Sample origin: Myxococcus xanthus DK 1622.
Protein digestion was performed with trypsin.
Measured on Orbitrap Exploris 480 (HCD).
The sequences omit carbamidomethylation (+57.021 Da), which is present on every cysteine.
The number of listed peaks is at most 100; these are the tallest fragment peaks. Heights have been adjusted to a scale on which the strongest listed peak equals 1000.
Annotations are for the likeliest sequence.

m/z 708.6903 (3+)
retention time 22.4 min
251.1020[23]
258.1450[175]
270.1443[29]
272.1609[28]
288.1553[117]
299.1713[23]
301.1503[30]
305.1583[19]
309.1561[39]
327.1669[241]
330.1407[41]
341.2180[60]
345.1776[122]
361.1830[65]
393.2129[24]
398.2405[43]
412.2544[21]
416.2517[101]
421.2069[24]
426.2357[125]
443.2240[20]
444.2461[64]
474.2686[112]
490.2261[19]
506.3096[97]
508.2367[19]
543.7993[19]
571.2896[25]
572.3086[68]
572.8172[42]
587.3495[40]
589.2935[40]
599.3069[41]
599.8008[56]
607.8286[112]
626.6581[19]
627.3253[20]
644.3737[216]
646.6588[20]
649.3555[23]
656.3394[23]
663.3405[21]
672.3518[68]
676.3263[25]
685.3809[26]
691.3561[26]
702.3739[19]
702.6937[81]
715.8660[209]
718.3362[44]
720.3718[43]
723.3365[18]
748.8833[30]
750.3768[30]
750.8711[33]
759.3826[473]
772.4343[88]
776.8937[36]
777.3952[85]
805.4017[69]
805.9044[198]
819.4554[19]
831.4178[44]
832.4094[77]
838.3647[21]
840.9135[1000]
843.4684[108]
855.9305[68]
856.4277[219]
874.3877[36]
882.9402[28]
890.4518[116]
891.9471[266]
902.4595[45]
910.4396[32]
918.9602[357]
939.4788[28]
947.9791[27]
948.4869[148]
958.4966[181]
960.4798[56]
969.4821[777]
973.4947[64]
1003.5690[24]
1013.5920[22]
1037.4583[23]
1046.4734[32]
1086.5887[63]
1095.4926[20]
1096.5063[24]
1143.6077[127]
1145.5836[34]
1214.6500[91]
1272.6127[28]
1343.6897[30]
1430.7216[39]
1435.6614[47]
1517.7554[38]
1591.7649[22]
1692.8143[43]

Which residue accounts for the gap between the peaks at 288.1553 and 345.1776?
The match is glycine (G): gap 57.0223, residue mass 57.0215.

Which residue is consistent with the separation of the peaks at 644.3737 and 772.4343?
Observed difference: 128.0606. Matching residue: glutamine (Q). Residue mass: 128.0586.

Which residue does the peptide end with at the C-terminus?
It is arginine (R).

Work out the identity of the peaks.
361.1830: y3+ +DAR, 474.2686: y4+ +I, 587.3495: y5+ +I, 644.3737: y6+ +G, 772.4343: y7+ +Q, 843.4684: y8+ +A, 958.4966: y9+ +D, 1086.5887: y10+ +K, 543.7993: y10++, 1143.6077: y11+ +G, 572.3086: y11++, 1214.6500: y12+ +A, 607.8286: y12++, 1343.6897: y13+ +E, 672.3518: y13++, 1430.7216: y14+ +S, 715.8660: y14++, 1517.7554: y15+ +S, 759.3826: y15++, 840.9135: y16++ +Y, 890.4518: y17++ +V, 918.9602: y18++ +G, 969.4821: y19++ +T, 646.6588: y19+++, 288.1553: b3+ +SVT, 345.1776: b4+ +G, 444.2461: b5+ +V, 663.3405: y13-H2O++, 750.3768: y15-H2O++, 750.8711: y15-NH3++, 910.4396: y18-NH3++, 960.4798: y19-H2O++, 270.1443: b3-H2O+, 327.1669: b4-H2O+, 426.2357: b5-H2O+, 589.2935: b6-H2O+, 676.3263: b7-H2O+, 416.2517: a5+, 702.6937: parent-H2O+++, 251.1020: int. YS, 258.1450: int. VTG, 299.1713: int. QGI, 301.1503: int. GKD, 412.2544: int. QGII, 421.2069: int. TGVY, 443.2240: int. KDAQ

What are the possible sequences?
SVTGVYSSEAGKDAQGIIDAR (very strong)